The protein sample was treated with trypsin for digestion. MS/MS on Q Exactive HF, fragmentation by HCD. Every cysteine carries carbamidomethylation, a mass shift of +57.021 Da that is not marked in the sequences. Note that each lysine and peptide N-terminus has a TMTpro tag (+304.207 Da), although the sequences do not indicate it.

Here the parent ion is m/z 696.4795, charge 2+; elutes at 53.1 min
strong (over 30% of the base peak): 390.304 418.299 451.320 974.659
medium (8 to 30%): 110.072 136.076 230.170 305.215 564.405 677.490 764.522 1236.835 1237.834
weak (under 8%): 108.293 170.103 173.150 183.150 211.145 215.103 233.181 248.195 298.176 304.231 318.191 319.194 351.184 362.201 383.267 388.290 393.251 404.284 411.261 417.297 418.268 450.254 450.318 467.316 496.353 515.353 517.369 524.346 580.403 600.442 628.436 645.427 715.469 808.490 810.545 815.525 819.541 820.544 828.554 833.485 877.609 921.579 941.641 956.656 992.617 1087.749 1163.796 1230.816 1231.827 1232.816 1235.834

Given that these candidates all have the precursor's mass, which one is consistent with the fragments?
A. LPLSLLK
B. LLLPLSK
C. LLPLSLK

(A)
In terms of matched b and y ions, the counts are 12 for A, 4 for B and 8 for C.

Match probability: 98%
Fragment matches: 183.150 -> internal-PL-CO; 211.145 -> internal-PL; 298.176 -> internal-PLS; 305.215 -> cleaved tag; 390.304 -> a1+; 411.261 -> internal-PLSL; 418.299 -> b1+; 451.320 -> y1+; 515.353 -> b2+; 524.346 -> internal-PLSLL; 564.405 -> y2+; 600.442 -> a3+; 628.436 -> b3+; 677.490 -> y3+; 715.469 -> b4+; 764.522 -> y4+; 810.545 -> b5-H2O+; 828.554 -> b5+; 877.609 -> y5+; 941.641 -> b6+; 956.656 -> y6-H2O+; 974.659 -> y6+
Another precursor seems to contribute: VIQYLAYVASSHK (3+, m/z 696.41): 517.369 -> b2+; 645.427 -> b3+; 808.490 -> b4+; 833.485 -> y5+; 921.579 -> b5+; 992.617 -> b6+